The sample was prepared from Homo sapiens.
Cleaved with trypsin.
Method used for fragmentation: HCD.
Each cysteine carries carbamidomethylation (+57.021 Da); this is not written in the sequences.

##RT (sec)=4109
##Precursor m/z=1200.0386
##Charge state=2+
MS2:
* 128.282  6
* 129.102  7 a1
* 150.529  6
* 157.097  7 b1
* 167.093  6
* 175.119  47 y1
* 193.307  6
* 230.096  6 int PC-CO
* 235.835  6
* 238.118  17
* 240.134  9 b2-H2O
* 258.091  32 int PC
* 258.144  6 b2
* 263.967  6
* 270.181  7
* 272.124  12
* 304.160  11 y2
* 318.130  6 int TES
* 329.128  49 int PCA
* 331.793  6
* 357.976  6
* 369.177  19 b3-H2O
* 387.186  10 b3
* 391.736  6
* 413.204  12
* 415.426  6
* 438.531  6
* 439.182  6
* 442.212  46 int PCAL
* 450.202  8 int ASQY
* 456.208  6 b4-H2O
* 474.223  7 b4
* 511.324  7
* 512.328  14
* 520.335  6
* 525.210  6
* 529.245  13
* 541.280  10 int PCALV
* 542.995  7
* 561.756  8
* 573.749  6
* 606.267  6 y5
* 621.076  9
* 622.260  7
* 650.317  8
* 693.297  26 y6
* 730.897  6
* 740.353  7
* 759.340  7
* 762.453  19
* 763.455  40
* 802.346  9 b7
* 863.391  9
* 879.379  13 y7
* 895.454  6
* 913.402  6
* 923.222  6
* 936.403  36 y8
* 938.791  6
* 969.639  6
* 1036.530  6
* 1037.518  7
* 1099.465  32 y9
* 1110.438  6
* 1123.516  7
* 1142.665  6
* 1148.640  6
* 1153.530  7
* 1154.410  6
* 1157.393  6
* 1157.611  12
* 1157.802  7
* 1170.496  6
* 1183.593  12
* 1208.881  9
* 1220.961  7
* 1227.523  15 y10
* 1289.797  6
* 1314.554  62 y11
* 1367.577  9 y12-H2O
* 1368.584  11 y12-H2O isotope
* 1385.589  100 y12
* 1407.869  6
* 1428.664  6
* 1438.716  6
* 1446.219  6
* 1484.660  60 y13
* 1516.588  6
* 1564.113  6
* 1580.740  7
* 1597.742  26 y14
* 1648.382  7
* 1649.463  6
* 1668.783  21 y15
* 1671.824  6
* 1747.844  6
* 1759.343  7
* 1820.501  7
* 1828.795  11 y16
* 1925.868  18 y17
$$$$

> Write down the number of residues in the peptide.
21 amino acid residues.

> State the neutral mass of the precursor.
Applying (m/z − 1.00728) × 2 yields 2398.063 Da.

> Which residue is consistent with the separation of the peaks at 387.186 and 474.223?
Peak-to-peak difference 87.037; matches serine (S), residue mass 87.032.

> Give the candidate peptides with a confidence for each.
(carb)-LTESPCALVASQYGWSGNMER
ID confidence: 0.99